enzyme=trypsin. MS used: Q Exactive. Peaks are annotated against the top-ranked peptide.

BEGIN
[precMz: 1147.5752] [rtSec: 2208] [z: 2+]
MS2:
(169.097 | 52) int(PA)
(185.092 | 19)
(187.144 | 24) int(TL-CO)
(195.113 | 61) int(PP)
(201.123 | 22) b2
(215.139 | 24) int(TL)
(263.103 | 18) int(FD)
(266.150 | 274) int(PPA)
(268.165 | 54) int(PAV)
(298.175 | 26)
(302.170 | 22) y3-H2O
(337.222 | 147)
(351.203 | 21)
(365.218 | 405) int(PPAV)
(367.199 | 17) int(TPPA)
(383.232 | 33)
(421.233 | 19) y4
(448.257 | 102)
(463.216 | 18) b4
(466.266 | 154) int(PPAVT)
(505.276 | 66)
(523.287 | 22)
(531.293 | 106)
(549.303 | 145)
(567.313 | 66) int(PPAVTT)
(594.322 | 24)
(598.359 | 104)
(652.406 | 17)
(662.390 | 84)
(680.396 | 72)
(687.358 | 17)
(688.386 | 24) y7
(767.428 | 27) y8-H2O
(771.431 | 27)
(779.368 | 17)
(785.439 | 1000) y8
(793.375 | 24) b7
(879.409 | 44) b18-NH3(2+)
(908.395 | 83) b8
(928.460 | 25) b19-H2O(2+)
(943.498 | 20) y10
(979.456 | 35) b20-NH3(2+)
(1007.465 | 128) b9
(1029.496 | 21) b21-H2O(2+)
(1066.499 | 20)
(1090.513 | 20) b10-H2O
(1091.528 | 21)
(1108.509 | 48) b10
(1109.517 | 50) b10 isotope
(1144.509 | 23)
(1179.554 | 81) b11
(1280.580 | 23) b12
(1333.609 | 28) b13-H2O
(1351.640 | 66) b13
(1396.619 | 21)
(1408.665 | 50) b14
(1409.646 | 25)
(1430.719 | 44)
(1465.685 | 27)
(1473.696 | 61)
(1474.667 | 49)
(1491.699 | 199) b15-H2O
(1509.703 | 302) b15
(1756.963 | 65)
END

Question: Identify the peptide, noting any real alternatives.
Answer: ISFDSDKDVTATAGTPPAVTTLS, firm, 99%

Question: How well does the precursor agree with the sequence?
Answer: +1.4 ppm, based on a calculated m/z of 1147.5735.

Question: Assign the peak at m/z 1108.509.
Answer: For m/z 1108.509, the assignment is b10: the first 10 residues (ISFDSDKDVT), charge 1+.